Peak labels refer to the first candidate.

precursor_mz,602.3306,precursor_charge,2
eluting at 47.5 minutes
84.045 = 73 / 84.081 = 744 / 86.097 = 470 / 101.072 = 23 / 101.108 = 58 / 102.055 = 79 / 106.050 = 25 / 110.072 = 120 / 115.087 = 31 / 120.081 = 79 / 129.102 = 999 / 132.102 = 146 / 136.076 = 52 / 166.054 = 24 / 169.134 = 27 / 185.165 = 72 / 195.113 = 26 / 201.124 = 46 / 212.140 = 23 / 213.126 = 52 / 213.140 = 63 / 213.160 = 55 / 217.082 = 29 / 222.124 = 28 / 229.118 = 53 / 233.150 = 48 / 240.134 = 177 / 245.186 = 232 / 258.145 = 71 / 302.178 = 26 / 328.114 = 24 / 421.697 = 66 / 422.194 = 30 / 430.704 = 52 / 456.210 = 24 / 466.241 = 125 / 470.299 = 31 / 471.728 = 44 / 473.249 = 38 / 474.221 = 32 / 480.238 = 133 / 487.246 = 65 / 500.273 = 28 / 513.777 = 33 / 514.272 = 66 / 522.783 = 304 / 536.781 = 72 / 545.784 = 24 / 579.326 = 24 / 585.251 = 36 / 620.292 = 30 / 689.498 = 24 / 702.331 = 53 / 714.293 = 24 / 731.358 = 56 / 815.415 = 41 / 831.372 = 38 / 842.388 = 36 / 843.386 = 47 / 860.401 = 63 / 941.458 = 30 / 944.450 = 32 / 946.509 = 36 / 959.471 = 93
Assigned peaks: 132.102 [y1], 245.186 [y2], 946.509 [y8], 258.145 [b2], 474.221 [b4], 731.358 [b6], 860.401 [b7], 430.704 [b7++], 959.471 [b8], 480.238 [b8++], 536.781 [b9++], 240.134 [b2-H2O], 456.210 [b4-H2O], 585.251 [b5-H2O], 842.388 [b7-H2O], 421.697 [b7-H2O++], 422.194 [b7-NH3++], 941.458 [b8-H2O], 471.728 [b8-NH3++], 101.108 [a1], 470.299 [internal KEVL], 84.045 [immonium E-H2O], 84.081 [immonium K-NH3], 86.097 [immonium L/I], 102.055 [immonium E]
Putative IDs:
1) KESEEKEVLL, probability 99%
Modifications: none | Monoisotopic mass: 1202.6394 Da | Precursor error: +6.0 ppm | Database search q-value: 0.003 | Protein: Serine/threonine-protein phosphatase 4 regulatory subunit 3A (PPP4R3A, Q6IN85) | Position in protein: 723-732 | Order not fixed by the main ion series: K1-E2, S3-E4, E5-K6

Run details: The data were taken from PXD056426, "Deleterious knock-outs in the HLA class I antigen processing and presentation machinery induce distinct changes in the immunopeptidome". Sampled organism(s): Homo sapiens. Sample conditions: strain: HAP1; material: cultured cells; extract: HLA class I immunopeptides (W6/32 immunoprecipitation). Sample preparation did not include digestion with a protease. Fragmentation was carried out by HCD, with Q Exactive HF as the instrument.